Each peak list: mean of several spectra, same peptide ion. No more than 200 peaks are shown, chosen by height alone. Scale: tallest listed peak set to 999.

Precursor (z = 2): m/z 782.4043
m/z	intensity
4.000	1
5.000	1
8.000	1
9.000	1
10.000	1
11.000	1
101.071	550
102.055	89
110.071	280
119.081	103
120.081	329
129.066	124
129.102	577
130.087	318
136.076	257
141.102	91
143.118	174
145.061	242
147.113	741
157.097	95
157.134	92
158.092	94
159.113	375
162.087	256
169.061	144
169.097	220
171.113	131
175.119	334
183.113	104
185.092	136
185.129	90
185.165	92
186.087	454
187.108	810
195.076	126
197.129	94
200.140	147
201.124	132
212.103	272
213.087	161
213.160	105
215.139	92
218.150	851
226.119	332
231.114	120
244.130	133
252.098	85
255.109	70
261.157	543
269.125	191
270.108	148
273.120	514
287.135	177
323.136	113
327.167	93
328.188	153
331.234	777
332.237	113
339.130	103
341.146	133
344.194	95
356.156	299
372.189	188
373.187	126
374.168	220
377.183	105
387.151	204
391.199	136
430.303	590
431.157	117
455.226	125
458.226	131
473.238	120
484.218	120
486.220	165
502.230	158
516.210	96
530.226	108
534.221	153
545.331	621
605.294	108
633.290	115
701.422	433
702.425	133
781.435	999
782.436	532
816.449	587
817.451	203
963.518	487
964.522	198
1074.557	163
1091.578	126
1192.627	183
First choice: VSGQTQFN(+0.98)GVN(+0.98)VLAK
Probability: 99%
Elemental formula: C68H110N18O24
Theoretical neutral mass: 1562.7940 Da
Labelled peaks:
y1 147.113
y2 218.150
y3 331.234
y4 430.303
y5 545.331
y7 701.422
y8 816.449
y9 963.518
y10 1091.578
y11 1192.627
b2 187.108
b3 244.130
b4 372.189
b5 473.238
y1-H2O 129.102
y1-NH3 130.087
y2-H2O 200.140
y2-NH3 201.124
y10-NH3 1074.557
b2-H2O 169.097
b3-H2O 226.119
b5-H2O 455.226
a2 159.113
a4 344.194
internal-SG 145.061
internal-GV 157.097
internal-LA-CO 157.134
internal-GQ-CO 158.092
internal-LA 185.129
internal-VL-CO 185.165
internal-GQ 186.087
internal-VL 213.160
internal-SGQ-H2O 255.109
internal-GQT-H2O 269.125
internal-SGQ 273.120
internal-GQT 287.135
internal-N(+0.98)VL 328.188
internal-SGQT 374.168
internal-TQF 377.183
internal-N(+0.98)GVN(+0.98) 387.151
imm. Q 101.071
imm. F 120.081
y3 isotope 332.237
y7 isotope 702.425
y8 isotope 817.451
y9 isotope 964.522

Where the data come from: Sampled organism(s): Escherichia coli. Fragmentation used: HCD.